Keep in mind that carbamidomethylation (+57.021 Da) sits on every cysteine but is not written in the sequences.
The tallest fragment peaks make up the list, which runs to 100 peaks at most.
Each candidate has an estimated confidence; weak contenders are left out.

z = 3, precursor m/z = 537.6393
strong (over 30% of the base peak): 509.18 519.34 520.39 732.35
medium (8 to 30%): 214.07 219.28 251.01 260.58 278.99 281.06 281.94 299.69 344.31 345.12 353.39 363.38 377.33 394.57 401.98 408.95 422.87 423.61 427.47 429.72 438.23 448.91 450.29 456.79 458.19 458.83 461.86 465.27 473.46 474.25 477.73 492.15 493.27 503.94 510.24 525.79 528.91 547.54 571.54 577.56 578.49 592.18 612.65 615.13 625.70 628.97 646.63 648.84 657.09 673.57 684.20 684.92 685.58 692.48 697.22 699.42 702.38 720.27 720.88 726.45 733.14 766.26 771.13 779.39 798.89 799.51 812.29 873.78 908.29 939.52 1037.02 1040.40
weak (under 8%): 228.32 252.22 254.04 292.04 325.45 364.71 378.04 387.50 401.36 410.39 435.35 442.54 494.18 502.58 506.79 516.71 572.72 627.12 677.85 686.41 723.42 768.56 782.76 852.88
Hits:
* NLSIEEILQLPDVK | 99%
Calculated monoisotopic mass: 1609.8927 Da
Cleavages seen: 6 of 13
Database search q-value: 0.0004
Neutral mass: 1609.896 Da
Stretches of unproven order: N1-L2, I4-I7, P11-K14
Fragment assignments: b4-H2O (410.39), b8²⁺ (456.79), y4 (458.19), b9²⁺ (520.39), y5 (571.54), y5 isotope (572.72), b10²⁺ (577.56), y11²⁺ (648.84), y12²⁺ (692.48), y6 (699.42), b7 (799.51)

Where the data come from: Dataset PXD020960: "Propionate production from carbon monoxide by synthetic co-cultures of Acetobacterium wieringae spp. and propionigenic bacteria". Organisms in this study: Acetobacterium wieringae and Anaerotignum neopropionicum DSM 3847. Sample details: strain: Acetobacterium wieringae strain JM + Anaerotignum neopropionicum DSM 3847; material: cell pellet; treatment: carbon monoxide with 20 mM acetate; medium: basal medium with 1 mM formate, 0.1 g/L yeast extract, 20 mM acetate, CO/N2/CO2 (50:30:20) headspace; time: day 4; extract: SDS lysate, in-gel trypsin digest; fraction: gel slice 2. Digestion enzyme: trypsin. Fragmentation was carried out by CID, with LTQ Orbitrap as the instrument. Fragments were measured at unit resolution, so match them within 0.5 m/z.